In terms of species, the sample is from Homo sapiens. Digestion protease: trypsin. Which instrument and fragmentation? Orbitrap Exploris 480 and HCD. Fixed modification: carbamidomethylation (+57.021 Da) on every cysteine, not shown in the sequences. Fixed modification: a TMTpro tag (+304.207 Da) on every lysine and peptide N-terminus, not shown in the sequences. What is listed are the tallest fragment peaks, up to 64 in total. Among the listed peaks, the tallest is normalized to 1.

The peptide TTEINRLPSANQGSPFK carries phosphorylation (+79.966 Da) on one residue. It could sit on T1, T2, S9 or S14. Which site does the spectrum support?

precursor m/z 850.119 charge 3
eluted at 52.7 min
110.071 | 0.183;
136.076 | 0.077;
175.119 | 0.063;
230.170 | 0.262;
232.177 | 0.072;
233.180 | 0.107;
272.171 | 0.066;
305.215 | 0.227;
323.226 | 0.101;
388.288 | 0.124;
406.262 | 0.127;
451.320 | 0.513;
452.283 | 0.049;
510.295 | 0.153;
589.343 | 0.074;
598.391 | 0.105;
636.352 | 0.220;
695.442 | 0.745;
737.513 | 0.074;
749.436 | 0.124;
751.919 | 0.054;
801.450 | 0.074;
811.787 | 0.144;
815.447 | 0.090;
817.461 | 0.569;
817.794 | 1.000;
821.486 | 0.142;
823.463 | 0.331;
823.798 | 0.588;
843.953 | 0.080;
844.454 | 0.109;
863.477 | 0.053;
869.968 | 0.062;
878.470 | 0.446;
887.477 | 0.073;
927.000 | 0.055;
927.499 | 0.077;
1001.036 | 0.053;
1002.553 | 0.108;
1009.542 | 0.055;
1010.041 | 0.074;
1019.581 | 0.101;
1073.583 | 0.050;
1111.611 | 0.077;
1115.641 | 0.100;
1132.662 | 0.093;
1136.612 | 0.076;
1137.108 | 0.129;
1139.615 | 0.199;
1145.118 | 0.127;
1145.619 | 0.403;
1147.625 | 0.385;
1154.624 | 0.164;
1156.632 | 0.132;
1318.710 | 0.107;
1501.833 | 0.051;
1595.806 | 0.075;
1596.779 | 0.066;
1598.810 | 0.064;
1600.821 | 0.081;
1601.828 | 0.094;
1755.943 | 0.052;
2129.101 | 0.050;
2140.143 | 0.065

The evidence from b12++ at 815.447, b13++ at 843.953 and b11+ at 1501.833 fits S14 and not S9. b6++ at 510.295, b3+ at 636.352 and b4+ at 749.436: consistent with S14, not with T2. Placement on S14 fits b1+ at 406.262, b6++ at 510.295 and b3+ at 636.352; placement on T1 does not. site: S14 | peptide: TTEINRLPSANQGS[Phospho]PFK.

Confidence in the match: 99%
Assigned peaks: 305.215 -> whole tag | 406.262 -> b1+ | 451.320 -> y1+ | 510.295 -> b6++ | 598.391 -> y2+ | 636.352 -> b3+ | 695.442 -> y3+ | 749.436 -> b4+ | 815.447 -> b12++ | 817.461 -> parent-H3PO4+++ | 817.794 -> parent-H3PO4+++ M+1 | 821.486 -> y5-H3PO4+ | 843.953 -> b13++ | 844.454 -> b13++ M+1 | 863.477 -> b5+ | 878.470 -> b14-H3PO4++ | 927.000 -> b15-H3PO4++ | 927.499 -> b15-H3PO4++ M+1 | 1002.553 -> b6-NH3+ | 1019.581 -> b6+ | 1115.641 -> b7-NH3+ | 1132.662 -> b7+ | 1318.710 -> y10-H3PO4+ | 1501.833 -> b11+ | 1755.943 -> b14-H3PO4+